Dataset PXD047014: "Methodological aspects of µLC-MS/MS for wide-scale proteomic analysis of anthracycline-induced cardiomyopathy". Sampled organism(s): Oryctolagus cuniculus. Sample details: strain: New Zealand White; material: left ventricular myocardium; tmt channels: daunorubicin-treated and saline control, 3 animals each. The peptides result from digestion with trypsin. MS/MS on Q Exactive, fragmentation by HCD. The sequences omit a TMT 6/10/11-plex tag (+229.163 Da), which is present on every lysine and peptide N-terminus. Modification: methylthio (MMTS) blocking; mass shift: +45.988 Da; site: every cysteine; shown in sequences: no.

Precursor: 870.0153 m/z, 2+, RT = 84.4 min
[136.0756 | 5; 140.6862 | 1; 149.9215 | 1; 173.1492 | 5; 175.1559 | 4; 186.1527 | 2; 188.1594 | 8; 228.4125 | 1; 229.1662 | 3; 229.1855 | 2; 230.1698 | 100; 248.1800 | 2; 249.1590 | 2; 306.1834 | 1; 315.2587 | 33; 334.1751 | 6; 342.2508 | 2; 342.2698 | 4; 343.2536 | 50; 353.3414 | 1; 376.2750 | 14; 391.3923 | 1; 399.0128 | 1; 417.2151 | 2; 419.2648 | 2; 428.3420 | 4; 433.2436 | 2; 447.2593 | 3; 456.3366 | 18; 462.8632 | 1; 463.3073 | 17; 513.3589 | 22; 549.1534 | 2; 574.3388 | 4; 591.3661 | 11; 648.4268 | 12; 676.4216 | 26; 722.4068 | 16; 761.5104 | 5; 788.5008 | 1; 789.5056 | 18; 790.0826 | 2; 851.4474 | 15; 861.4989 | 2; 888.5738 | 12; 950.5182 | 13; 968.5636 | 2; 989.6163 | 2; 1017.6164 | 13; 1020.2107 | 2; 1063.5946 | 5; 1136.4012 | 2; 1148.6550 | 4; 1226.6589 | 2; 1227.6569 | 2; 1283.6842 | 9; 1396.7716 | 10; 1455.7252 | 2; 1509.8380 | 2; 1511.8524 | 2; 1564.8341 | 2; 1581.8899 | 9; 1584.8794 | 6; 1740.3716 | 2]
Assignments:
376.2750 → y_1
463.3073 → y_2
591.3661 → y_3
722.4068 → y_4
851.4474 → y_5
950.5182 → y_6
1063.5946 → y_7
1226.6589 → y_8
1283.6842 → y_9
1396.7716 → y_10
343.2536 → b_1
456.3366 → b_2
513.3589 → b_3
676.4216 → b_4
789.5056 → b_5
888.5738 → b_6
1017.6164 → b_7
1148.6550 → b_8
574.3388 → y_3-NH3
315.2587 → a_1
428.3420 → a_2
648.4268 → a_4
761.5104 → a_5
989.6163 → a_7
861.4989 → precursor-NH3^2
334.1751 → int. LGY
433.2436 → int. GYIV
447.2593 → int. LGYI
136.0756 → immonium Y
230.1698 → intact tag
1227.6569 → y_8 iso1
Top candidate: ILGYIVEMQSK
P(correct): 0.99
Close rivals: -
Mods: only the fixed ones
Chemical formula: C74[13C]8H137N15[15N]2O21S
Monoisotopic mass: 1738.0105 Da
Precursor error: +3.2 ppm
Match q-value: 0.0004
Source protein: Titin (Q28733)
Protein positions: 4012-4022
Species: Oryctolagus cuniculus
Measured neutral mass: 1738.016 Da
Order taken from the database: none